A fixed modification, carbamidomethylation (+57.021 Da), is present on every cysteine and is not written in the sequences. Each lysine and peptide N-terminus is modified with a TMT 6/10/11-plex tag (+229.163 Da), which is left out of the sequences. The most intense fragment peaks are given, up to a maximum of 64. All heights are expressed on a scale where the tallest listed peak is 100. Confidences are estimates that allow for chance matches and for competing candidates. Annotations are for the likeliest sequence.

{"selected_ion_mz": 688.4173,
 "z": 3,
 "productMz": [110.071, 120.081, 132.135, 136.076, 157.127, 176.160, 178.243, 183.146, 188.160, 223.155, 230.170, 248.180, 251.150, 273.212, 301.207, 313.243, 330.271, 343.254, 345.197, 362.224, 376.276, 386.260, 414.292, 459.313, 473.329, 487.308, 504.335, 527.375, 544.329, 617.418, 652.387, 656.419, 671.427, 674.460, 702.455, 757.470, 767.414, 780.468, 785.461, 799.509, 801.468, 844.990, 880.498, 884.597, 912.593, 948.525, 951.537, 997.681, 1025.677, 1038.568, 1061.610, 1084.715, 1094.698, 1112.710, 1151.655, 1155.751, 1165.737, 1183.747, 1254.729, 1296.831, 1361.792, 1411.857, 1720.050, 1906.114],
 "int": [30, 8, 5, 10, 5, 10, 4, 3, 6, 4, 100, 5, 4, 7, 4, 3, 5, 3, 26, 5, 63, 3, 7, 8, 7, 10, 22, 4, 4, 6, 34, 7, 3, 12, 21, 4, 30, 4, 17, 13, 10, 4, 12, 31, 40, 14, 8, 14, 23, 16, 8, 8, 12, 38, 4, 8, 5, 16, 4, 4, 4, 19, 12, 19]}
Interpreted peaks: 376.276: y1; 652.387: y3; 767.414: y4; 880.498: y5; 951.537: y6; 1038.568: y7; 1151.655: y8; 1361.792: y10; 345.197: b1; 702.455: b2; 799.509: b3; 912.593: b4; 1025.677: b5; 1112.710: b6; 1183.747: b7; 1296.831: b8; 1411.857: b9; 487.308: y2-H2O; 504.335: b5-H2O^2; 1094.698: b6-H2O; 1165.737: b7-H2O; 674.460: a2; 884.597: a4; 997.681: a5; 1084.715: a6; 1155.751: a7; 120.081: immonium F; 230.170: tag ion
Call: DKPLLSALDFEK, probability 99%
Formula: C87[13C]12H162N17[15N]3O26; Calculated monoisotopic mass: 2062.2283 Da; Intensity explained: 70%; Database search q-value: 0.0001; Protein match: tRNA endonuclease ANKZF1 (ANKZF1, Q9H8Y5); Taxon: Homo sapiens; Measured neutral mass: 2062.230 Da; Residues the ladder does not order: F10-E11

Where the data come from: Species of origin: Homo sapiens. Recorded for this sample: material: secretome (cell culture supernatant). The proteins underwent trypsin digestion. Note that the instrument was Q Exactive.